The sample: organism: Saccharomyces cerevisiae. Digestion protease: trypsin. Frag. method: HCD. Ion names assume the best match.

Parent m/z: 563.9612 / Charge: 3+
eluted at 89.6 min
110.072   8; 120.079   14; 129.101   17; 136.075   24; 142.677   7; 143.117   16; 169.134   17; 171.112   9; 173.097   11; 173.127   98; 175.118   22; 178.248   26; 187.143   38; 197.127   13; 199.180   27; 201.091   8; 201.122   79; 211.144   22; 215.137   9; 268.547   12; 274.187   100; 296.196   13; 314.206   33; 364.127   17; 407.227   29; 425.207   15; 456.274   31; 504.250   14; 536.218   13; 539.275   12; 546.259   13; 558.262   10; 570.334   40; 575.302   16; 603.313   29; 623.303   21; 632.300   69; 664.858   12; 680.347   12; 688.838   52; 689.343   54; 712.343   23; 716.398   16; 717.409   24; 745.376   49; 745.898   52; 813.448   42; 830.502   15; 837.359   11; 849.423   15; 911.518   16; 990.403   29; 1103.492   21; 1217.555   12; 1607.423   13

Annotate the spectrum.
immonium H (110.07), int. IG-CO (143.12), int. IG (171.11), a2 (173.13), y1 (175.12), b2 (201.12), y2 (274.19), b3-H2O (296.20), b3 (314.21), y6 2+ (425.21), y8 2+ (539.28), y4-NH3 (558.26), y4 (575.30), y10-H2O 2+ (623.30), y10 2+ (632.30), y11 2+ (688.84), y11 2+ isotope (689.34), y5 (712.34), y12 2+ (745.38), y6 (849.42)

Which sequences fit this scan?
SLLIGELDHHWDVR (99%)

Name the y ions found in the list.
y1, y2, y4, y5, y6, y8, y10, y11 and y12.